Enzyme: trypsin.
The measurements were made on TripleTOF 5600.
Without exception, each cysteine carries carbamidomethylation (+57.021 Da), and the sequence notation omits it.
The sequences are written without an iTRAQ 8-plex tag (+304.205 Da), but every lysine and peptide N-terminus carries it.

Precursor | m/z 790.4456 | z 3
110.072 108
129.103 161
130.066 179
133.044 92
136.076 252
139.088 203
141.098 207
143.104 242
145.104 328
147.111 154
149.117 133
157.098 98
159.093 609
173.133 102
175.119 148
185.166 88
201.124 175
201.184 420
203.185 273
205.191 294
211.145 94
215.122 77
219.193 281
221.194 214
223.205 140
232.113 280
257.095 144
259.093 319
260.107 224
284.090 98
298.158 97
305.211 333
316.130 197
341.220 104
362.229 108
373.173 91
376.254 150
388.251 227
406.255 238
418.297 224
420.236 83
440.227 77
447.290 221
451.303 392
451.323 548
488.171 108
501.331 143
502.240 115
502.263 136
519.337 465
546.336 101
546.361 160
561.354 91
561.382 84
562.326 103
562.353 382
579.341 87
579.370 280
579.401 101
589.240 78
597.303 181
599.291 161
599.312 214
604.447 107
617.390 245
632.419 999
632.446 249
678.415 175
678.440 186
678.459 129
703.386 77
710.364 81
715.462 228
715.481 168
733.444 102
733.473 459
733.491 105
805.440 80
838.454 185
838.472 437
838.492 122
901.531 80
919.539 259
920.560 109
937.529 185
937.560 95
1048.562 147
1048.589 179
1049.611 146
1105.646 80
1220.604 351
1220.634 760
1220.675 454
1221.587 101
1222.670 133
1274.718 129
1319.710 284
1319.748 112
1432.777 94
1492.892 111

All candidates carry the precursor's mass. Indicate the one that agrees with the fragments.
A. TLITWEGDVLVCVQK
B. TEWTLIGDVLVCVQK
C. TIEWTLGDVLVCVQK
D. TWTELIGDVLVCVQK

Option: A; peptide: TLITWEGDVLVCVQK. Matched b and y ions per candidate: 14 for A, 10 for B, 11 for C and 10 for D.

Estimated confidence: confident, 99%
Peak annotations: b3 = 632.419; b8 = 1220.634; imm(W) = 159.093; y1 = 451.323; b2 = 519.337; b4 = 733.473; y4 = 838.472; y2-NH3 = 562.353; intact tag = 305.211; b9 = 1319.710; y2 = 579.370; b5 = 919.539; b1 = 406.255; b4-H2O = 715.462; y3 = 678.440; y5 = 937.529; b6 = 1048.589; b2-H2O = 501.331; int WEGD = 488.171; b10 = 1432.777; b5-H2O = 901.531